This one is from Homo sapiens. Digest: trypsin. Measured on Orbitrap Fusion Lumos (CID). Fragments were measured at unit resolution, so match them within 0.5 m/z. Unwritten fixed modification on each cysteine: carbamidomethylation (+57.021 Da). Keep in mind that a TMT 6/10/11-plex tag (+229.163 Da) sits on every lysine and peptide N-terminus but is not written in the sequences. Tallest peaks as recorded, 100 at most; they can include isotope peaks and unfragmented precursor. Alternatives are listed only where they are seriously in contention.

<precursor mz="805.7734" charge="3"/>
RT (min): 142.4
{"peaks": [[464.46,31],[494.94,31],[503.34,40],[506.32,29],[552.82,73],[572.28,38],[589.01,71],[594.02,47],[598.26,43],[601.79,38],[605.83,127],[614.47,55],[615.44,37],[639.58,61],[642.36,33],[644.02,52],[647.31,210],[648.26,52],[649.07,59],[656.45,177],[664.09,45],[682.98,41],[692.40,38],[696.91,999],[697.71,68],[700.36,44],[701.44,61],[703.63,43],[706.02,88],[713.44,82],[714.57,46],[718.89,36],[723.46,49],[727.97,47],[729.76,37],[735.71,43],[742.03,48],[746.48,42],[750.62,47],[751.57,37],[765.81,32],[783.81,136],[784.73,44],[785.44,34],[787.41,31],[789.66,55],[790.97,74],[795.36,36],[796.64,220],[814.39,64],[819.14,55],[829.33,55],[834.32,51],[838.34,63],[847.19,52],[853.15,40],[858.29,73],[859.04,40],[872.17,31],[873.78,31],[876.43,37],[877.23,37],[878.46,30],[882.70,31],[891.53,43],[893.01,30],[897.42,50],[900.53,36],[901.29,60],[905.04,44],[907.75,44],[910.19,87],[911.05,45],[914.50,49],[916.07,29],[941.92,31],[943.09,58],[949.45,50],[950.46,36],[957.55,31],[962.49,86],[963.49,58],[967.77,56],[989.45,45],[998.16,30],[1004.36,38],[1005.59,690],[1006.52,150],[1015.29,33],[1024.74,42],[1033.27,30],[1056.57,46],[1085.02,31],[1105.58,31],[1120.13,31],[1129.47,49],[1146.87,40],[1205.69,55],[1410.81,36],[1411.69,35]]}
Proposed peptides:
- VADVVTPLWTVPYAEQLER 90%
Theoretical neutral mass: 2414.3049 Da; Mass error: -2.7 ppm; Explained intensity: 30%; Bond coverage: 7 of 18; Organism: Homo sapiens; Precursor neutral mass: 2414.298 Da
Peak assignments: 1005.59 = y8 | 1205.69 = y10 +TV | 614.47 = b4 | 713.44 = b5 +V | 814.39 = b6 +T | 1024.74 = b8 +PL | 605.83 = b9++ +W | 656.45 = b10++ +T | 1410.81 = b11 +V | 706.02 = b11++ | 796.64 = b6-H2O | 647.31 = b10-H2O++ | 714.57 = b5 M+1 | 1006.52 = y8 M+1 | 1411.69 = b11 M+1